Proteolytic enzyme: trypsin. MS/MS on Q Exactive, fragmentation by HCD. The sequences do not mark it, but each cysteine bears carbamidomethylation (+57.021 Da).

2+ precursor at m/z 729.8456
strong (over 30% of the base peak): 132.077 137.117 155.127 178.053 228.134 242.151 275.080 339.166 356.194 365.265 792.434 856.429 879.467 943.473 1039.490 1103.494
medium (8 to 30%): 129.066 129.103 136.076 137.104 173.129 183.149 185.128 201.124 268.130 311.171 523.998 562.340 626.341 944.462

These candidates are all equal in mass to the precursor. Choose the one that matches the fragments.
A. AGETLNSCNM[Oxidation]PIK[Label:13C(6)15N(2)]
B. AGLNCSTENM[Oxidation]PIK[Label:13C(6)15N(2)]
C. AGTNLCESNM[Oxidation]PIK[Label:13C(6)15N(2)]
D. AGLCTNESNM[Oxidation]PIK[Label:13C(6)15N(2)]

Selected: B, AGLNCSTENM[Oxidation]PIK[Label:13C(6)15N(2)]. Matches (b and y ions) = 4 for A, 9 for B, 4 for C and 5 for D.

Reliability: 0.99
What each peak is:
129.066,b_2
137.117,y_1-H2O
155.127,y_1
228.134,LN internal
242.151,b_3
275.080,NC internal
339.166,b_4-NH3
356.194,b_4
365.265,y_3
626.341,y_5
792.434,y_7-CH4SO
856.429,y_7
879.467,y_8-CH4SO
943.473,y_8
1103.494,y_9